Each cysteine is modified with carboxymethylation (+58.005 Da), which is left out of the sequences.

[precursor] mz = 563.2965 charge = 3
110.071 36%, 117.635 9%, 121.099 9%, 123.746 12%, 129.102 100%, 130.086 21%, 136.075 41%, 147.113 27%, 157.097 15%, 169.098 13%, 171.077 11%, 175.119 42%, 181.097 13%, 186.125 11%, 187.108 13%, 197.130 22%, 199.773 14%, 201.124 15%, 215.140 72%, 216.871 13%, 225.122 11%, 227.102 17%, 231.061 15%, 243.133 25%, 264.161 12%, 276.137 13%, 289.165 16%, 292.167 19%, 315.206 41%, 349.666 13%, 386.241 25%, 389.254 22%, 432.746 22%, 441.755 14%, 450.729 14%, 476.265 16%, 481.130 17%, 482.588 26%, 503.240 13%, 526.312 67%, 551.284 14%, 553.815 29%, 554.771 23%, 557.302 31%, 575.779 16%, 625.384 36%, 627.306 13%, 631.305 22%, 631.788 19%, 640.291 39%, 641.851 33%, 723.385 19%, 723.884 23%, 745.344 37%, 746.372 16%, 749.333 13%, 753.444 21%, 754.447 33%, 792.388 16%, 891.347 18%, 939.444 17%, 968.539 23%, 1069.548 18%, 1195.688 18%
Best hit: EIYKDANTQVHTLR 99%
Formula: C73H118N22O24 | Share of listed intensity explained: 37% | Cleavages seen: 8 of 13 | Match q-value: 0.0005 | Neutral mass: 1686.868 Da
Peak annotations: 110.071 is imm. H, 136.075 is imm. Y, 175.119 is y1, 186.125 is y3-H2O++, 215.140 is a2, 225.122 is b2-H2O, 243.133 is b2, 389.254 is y3, 476.265 is y8-NH3++, 526.312 is y4, 557.302 is parent-H2O+++, 625.384 is y5, 631.305 is b5-H2O, 641.851 is y11++, 723.385 is y12++, 723.884 is y12++ M+1, 753.444 is y6, 968.539 is y8

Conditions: Species sampled: Homo sapiens. Enzyme: trypsin. Mass spectrometer used: Orbitrap Fusion.